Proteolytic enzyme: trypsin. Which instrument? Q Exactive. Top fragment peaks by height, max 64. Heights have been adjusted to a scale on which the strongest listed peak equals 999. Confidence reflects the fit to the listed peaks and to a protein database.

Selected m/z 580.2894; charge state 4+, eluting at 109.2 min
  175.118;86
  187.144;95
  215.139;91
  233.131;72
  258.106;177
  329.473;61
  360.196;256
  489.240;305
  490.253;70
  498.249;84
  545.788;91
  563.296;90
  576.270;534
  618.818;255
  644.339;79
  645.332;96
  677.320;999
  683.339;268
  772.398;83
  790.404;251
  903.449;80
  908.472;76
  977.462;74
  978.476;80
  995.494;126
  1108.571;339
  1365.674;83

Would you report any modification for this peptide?
No, none.

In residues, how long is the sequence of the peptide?
It contains 20 residues.

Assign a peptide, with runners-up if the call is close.
TGHIRDDISIQEYLTSEANR 0.99

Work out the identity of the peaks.
677.320 y6, 576.270 y5, 1108.571 b10, 489.240 y4, 683.339 b12^2, 360.196 y3, 618.818 b11^2, 790.404 y7, 258.106 internal QE, 995.494 b9, 187.144 internal LT-CO, 545.788 b10-H2O^2, 215.139 internal LT, 175.118 y1, 498.249 b9^2, 1365.674 b12, 772.398 y7-H2O

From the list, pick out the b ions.
b9, b10, b11 and b12.

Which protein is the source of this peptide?
Acetyl-CoA carboxylase (ACC1, Q00955), residues 1344 to 1363.